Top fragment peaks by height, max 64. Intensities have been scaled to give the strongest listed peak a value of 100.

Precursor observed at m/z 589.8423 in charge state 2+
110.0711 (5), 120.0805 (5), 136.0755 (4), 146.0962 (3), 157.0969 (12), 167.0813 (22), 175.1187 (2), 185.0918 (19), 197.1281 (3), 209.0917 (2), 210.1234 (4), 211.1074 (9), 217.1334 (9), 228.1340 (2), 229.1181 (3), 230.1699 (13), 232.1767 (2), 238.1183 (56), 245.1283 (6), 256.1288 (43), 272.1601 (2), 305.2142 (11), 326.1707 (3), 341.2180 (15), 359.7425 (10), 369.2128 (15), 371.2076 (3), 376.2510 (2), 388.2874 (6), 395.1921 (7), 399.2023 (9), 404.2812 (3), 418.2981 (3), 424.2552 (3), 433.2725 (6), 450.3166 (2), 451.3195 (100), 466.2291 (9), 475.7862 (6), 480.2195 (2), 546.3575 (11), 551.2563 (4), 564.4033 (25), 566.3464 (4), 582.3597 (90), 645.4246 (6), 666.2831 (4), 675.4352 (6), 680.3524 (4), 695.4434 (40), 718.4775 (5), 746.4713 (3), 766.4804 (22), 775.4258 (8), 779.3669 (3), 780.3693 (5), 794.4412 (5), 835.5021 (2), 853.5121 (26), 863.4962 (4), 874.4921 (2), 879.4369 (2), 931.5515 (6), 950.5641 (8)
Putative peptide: (+42.01)-SVPSALMK(+304.21), 0.99
Mass error: -0.1 ppm; Share of listed intensity explained: 69%; From protein: Microfibrillar-associated protein 1A (Mfap1a, C0HKD8); Location: 2-9; Neutral mass: 1177.670 Da; Order not fixed by the main ion series: S1-V2
Marked peaks: 157.10 = internal-PS-CO, 167.08 = internal-PS-H2O, 185.09 = internal-PS, 197.13 = internal-VP, 211.11 = b2-H2O, 229.12 = b2, 238.12 = internal-PSA-H2O, 256.13 = internal-PSA, 272.16 = internal-SAL, 305.21 = cleaved tag, 326.17 = b3, 369.21 = internal-PSAL, 395.19 = b4-H2O, 451.32 = y1, 466.23 = b5-H2O, 475.79 = y6²⁺, 582.36 = y2, 695.44 = y3, 766.48 = y4, 835.50 = y5-H2O, 853.51 = y5, 950.56 = y6

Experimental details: Sample organism: Mus musculus. Enzyme used for proteolysis: trypsin. Spectra were acquired on Orbitrap Fusion Lumos.